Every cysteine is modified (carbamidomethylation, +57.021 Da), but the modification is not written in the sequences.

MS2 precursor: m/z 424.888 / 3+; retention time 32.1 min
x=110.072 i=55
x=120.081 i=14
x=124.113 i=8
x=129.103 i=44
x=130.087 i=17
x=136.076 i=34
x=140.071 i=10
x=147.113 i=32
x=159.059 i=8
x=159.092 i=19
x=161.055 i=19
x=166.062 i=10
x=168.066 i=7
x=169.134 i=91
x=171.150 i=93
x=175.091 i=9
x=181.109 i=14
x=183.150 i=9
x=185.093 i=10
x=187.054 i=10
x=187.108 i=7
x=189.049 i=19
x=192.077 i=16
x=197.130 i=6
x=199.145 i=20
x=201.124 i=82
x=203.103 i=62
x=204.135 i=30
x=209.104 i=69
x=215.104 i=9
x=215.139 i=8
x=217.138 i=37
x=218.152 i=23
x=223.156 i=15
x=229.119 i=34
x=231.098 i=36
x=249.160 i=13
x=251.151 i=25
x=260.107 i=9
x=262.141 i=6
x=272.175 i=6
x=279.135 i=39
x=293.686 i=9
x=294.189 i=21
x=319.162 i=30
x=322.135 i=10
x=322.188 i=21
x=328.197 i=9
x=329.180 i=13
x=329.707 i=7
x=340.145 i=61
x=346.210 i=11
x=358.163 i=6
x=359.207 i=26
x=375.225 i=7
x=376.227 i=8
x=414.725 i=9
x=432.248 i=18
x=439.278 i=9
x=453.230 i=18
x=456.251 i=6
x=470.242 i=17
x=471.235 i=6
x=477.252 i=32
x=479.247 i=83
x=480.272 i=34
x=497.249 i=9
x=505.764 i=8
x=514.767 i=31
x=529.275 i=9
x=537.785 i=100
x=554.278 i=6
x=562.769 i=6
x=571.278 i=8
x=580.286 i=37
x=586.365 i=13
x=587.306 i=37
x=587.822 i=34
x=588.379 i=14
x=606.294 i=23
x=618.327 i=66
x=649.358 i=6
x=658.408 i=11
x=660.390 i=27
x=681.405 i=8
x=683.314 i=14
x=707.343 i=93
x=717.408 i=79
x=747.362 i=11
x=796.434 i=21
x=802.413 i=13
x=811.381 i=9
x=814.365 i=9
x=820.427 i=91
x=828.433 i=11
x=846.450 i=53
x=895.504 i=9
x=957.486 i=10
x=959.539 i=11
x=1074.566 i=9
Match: LMAHLTEMQAK
Estimated probability: 99%
Molecular formula: C54H93N15O16S2; Calculated monoisotopic mass: 1271.6366 Da; Intensity explained: 35%; Stretches of unproven order: none
Peaks accounted for: 147.113 y1, 218.152 y2, 346.210 y3, 477.252 y4, 606.294 y5, 707.343 y6, 820.427 y7, 957.486 y8, 479.247 y8^2, 514.767 y9^2, 580.286 y10^2, 453.230 b4, 129.103 y1-H2O, 130.087 y1-NH3, 201.124 y2-NH3, 329.180 y3-NH3, 802.413 y7-H2O, 470.242 y8-H2O^2, 505.764 y9-H2O^2, 571.278 y10-H2O^2, 649.358 b6-H2O, 217.138 a2, 322.188 AHL internal, 340.145 MAH internal, 110.072 immonium H

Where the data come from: The sample was taken from Homo sapiens. Fragmentation mode: HCD.